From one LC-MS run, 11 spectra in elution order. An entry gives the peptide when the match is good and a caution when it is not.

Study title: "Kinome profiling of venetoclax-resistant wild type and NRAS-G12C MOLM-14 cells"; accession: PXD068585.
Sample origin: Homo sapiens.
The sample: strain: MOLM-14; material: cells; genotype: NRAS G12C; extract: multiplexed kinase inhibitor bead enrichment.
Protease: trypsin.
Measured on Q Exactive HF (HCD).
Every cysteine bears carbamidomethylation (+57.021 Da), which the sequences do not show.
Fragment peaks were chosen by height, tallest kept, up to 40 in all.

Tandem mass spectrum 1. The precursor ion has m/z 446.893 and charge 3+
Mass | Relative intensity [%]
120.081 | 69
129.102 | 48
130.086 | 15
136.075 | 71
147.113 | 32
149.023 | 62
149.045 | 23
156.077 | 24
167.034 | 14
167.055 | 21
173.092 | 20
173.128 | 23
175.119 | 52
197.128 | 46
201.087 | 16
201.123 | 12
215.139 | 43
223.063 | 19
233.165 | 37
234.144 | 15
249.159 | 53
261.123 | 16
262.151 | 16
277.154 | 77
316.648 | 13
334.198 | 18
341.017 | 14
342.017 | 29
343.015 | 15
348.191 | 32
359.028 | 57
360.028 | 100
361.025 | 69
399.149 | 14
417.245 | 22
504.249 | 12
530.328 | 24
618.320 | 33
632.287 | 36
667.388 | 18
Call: ELAENN(+0.98)HILER (confidence 35%); else ELAEN(+0.98)NHILER (confidence 30%)
Localization is not certain.
Peak assignments under the best match: y1 (175.119), a2 (215.139), y4 (530.328), y3 (417.245), y5^2+ (334.198), y5 (667.388), y8-H2O^2+ (504.249)

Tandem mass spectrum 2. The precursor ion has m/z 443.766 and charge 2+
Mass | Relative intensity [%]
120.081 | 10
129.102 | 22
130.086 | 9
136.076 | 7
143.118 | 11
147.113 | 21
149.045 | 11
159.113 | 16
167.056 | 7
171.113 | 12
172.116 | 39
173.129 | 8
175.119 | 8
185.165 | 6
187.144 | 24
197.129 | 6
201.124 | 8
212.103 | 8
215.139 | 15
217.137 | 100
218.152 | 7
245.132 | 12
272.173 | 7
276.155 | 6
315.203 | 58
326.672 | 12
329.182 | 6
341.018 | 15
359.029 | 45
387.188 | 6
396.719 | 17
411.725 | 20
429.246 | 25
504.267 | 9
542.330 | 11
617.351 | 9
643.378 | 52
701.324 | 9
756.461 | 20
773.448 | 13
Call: LGVIVEEK (confidence 90%)
Peptide ends: one end was not made by the enzyme
Peak assignments: y1-H2O (129.102), y1 (147.113), y7 (773.448), b2 (171.113), a2 (143.118), y4 (504.267), y1-NH3 (130.086), y5 (617.351), y3-H2O (387.188), y2 (276.155)

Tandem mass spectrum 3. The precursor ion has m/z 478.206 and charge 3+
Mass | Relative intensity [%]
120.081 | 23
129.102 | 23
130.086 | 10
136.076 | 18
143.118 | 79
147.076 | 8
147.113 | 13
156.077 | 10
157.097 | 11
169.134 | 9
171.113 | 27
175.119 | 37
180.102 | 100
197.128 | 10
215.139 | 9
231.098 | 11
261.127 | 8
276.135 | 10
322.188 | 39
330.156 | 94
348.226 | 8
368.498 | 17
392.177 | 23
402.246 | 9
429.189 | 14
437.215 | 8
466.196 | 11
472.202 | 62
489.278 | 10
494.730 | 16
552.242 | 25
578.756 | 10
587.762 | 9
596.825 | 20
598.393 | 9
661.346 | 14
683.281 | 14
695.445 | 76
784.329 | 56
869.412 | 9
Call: EEADGVYAASGGLR plus a calcium ion in place of two protons (+37.947 Da), site not determined (confidence 40%)
Peak assignments: p-H2O^3+ (472.202), y1 (175.119), y11^2+ (552.242), y12^3+ (392.177), Imm-Y (136.076), y11^3+ (368.498), a2 (231.098), y5 (489.278), y12-H2O^2+ (578.756), y12^2+ (587.762), y4 (402.246)

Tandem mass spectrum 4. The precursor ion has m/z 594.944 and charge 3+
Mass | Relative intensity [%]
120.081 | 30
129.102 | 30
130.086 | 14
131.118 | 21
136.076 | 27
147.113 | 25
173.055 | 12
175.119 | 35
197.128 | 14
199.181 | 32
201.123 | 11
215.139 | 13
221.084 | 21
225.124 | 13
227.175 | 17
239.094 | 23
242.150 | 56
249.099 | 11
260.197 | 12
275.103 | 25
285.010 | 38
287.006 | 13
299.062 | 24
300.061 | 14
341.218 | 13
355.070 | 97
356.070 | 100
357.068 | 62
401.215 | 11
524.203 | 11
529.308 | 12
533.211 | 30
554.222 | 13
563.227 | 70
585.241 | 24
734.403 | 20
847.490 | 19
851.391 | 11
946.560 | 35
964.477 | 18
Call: N(+0.98)GGNVLQMM(+15.99)YEKPER (confidence 30%); else N(+0.98)GGNVLQM(+15.99)MYEKPER (confidence 20%)
Localization is not certain.
Peak assignments under the best match: y1 (175.119), Imm-Y (136.076), y4 (529.308), b2 (173.055), y3 (401.215)

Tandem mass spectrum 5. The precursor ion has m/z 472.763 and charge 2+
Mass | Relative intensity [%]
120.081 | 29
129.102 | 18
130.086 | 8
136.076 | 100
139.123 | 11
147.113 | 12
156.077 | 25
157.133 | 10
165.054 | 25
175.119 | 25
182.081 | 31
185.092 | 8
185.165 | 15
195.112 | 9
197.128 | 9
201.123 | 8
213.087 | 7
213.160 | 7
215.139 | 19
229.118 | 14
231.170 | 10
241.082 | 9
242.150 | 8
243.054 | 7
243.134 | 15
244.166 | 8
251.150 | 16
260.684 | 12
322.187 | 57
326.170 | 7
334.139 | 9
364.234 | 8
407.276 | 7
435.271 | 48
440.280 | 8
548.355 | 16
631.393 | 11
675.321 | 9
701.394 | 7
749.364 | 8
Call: AIHLITNY (confidence 95%)
Peptide ends: one end was not made by the enzyme
Peak assignments: Imm-Y (136.076), b3 (322.187), b4 (435.271), y1 (182.081), int IT (215.139), int IH (251.150), b5 (548.355), b6-H2O (631.393), a2 (157.133), int IT-H2O (197.128), int IHL (364.234), a4 (407.276)

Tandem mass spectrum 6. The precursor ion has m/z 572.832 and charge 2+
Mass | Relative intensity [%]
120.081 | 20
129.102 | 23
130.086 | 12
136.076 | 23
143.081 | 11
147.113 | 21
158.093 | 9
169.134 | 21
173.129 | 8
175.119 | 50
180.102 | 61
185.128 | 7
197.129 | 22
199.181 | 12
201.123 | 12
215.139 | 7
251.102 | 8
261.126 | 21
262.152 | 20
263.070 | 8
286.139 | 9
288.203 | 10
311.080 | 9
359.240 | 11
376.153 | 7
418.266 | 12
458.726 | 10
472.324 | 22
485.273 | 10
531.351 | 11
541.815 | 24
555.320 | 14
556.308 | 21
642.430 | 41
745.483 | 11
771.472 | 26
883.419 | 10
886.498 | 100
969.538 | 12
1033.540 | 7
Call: AAEQTIISALK (confidence 90%)
Peptide ends: one end was not made by the enzyme
Peak assignments: y1-H2O (129.102), y1 (147.113), y1-NH3 (130.086), y4 (418.266), b2 (143.081), y7 (745.483), y5 (531.351)

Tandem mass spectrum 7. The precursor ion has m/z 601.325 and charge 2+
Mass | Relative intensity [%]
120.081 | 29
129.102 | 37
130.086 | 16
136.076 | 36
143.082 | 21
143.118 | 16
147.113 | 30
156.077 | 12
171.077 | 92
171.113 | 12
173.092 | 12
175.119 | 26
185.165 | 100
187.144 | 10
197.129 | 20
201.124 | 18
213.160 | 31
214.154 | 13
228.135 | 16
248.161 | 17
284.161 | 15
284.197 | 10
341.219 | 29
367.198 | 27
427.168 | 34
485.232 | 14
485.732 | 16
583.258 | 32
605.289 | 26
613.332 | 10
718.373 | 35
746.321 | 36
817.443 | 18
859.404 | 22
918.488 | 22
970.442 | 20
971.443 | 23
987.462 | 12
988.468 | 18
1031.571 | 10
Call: (+42.01)-QLTVLSDQQK (confidence 90%)
Peak assignments: b1 (171.077), y1-H2O (129.102), y6 (718.373), y1 (147.113), b3-H2O (367.198), y5 (605.289), y8 (918.488), a1 (143.082), y7 (817.443), y1-NH3 (130.086), b2 (284.161), y9 (1031.571)

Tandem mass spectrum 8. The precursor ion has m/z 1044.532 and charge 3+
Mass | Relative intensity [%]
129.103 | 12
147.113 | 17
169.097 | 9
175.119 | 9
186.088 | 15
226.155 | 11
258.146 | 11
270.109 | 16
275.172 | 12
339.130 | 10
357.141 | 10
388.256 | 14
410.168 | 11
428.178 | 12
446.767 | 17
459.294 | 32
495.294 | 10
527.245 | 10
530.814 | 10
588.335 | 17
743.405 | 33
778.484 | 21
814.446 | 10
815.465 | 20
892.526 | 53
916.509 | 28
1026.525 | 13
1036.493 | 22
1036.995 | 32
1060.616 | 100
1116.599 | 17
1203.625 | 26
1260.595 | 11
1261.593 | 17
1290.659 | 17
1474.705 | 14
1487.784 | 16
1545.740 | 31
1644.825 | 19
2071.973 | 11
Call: KPTPIQLNPAPDGSAVN(-17.03)GTSSAETNLEALQK (confidence 70%)
Peak assignments: b10 (1060.616), b8 (892.526), y4 (459.294), y21^2+ 13C (1036.995), y15 (1545.740), y8 (916.509), y11 (1203.625), y21^2+ (1036.493), b7 (778.484), y7 (815.465), y16 (1644.825), y12 (1290.659), y5 (588.335), y10 (1116.599), b8^2+ (446.767), y1 (147.113), int PDG (270.109), b15 (1487.784), y3 (388.256), y2 (275.172), y1-H2O (129.103), int PDGSA (428.178), b2 (226.155), y21 (2071.973), y2-NH3 (258.146), int PDGS (357.141), int PDGSAV (527.245), b10^2+ (530.814), b9^2+ (495.294), int PA (169.097)

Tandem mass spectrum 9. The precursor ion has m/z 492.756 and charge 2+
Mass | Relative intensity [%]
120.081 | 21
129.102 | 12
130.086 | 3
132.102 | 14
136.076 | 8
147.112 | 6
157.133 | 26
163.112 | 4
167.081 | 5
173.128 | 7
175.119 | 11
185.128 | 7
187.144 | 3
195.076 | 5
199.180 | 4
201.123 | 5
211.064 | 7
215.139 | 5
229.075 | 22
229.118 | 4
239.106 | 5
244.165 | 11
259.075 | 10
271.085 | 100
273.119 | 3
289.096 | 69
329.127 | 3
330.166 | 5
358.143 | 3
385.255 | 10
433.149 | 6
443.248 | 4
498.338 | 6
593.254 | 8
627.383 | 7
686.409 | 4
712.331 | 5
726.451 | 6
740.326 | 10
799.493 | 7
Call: KGDEYFIL (confidence 65%)
Peak assignments: Imm-F (120.081), y1 (132.102), b6 (740.326), b5 (593.254), Imm-Y (136.076), a6 (712.331)

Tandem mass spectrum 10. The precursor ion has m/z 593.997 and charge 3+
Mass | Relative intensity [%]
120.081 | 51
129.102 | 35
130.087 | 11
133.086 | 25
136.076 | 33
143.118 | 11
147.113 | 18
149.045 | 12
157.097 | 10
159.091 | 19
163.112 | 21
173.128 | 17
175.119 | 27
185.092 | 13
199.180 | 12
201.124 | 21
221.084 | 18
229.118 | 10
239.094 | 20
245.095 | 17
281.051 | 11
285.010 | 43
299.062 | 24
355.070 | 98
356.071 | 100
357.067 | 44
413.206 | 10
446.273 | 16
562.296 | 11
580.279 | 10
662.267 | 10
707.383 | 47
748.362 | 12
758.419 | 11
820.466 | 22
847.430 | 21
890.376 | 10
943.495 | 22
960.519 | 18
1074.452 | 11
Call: no peptide assigned

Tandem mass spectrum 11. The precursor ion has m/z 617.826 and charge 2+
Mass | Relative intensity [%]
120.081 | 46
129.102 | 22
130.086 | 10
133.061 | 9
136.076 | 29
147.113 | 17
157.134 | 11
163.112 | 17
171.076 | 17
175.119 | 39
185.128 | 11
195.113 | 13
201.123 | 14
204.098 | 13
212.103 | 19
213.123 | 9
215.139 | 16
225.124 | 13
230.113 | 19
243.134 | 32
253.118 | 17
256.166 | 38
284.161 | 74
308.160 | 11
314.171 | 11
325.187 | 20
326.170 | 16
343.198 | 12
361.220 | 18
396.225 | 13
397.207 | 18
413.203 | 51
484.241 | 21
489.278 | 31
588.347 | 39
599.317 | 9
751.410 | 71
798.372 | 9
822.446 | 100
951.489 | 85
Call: (+42.01)-GALEAYVQSVR (confidence 90%)
Peak assignments: y7 (822.446), y8 (951.489), b3 (284.161), y6 (751.410), b4 (413.203), y5 (588.347), y1 (175.119), a3 (256.166), int LE (243.134), y4 (489.278), Imm-Y (136.076), b5 (484.241), y3 (361.220), b2 (171.076), int LE-CO (215.139), int LE-H2O (225.124), int ALE (314.171), int AL (185.128), int AL-CO (157.134)